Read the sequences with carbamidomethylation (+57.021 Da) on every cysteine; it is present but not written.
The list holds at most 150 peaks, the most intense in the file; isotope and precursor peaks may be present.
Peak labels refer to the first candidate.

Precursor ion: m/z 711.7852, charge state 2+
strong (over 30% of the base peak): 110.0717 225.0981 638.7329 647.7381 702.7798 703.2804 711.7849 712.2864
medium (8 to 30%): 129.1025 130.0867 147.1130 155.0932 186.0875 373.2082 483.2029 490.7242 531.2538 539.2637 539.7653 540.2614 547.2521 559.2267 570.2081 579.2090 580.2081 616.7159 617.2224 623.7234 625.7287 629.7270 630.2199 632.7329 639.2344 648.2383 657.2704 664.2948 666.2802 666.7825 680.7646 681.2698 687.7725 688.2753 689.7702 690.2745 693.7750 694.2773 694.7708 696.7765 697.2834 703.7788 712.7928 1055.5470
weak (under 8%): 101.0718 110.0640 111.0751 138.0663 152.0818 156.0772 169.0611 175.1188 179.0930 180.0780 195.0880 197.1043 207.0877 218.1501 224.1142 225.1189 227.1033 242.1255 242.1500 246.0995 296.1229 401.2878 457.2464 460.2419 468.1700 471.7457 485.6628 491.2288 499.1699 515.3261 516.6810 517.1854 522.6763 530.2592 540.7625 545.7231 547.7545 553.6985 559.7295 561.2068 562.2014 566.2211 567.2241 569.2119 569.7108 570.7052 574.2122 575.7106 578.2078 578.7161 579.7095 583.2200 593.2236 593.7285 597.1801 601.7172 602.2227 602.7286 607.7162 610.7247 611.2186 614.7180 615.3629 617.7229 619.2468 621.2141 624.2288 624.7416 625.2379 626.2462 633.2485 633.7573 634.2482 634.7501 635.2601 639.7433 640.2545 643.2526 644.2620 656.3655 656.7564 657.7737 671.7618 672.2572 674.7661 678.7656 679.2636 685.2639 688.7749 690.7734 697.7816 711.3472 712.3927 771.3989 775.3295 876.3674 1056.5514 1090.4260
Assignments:
m/z 147.1130: y1
m/z 373.2082: y3
m/z 460.2419: y4
m/z 656.3655: y6
m/z 643.2526: y11++
m/z 225.0981: b2
m/z 499.1699: b4
m/z 574.2122: b10++
m/z 638.7329: b11++
m/z 129.1025: y1-H2O
m/z 130.0867: y1-NH3
m/z 634.2482: y11-H2O++
m/z 207.0877: b2-H2O
m/z 516.6810: b9-H2O++
m/z 629.7270: b11-H2O++
m/z 630.2199: b11-NH3++
m/z 197.1043: a2
m/z 702.7798: precursor-H2O++
m/z 711.7849: precursor++
m/z 110.0717: H immonium
m/z 111.0751: H immonium 13C
m/z 634.7501: y11-H2O++ 13C
m/z 639.2344: b11++ 13C
m/z 703.2804: precursor-H2O++ 13C
m/z 703.7788: precursor-H2O++ 13C2
m/z 712.2864: precursor++ 13C
m/z 712.7928: precursor++ 13C2
Sequence: HSCNTEPVSPEK, carrying a calcium ion in place of two protons (+37.947 Da) at an undetermined site - 0.90
Protein: Alpha-2-HS-glycoprotein 1 (ahsg1, A0A1S3KKE9)
Location: 133-144
Species: Salmo salar

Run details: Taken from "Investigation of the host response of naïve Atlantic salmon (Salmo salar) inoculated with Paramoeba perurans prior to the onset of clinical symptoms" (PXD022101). The sample was sourced from Salmo salar. Sample details: material: blood serum. Proteolysis: trypsin. Acquired on Q Exactive with HCD.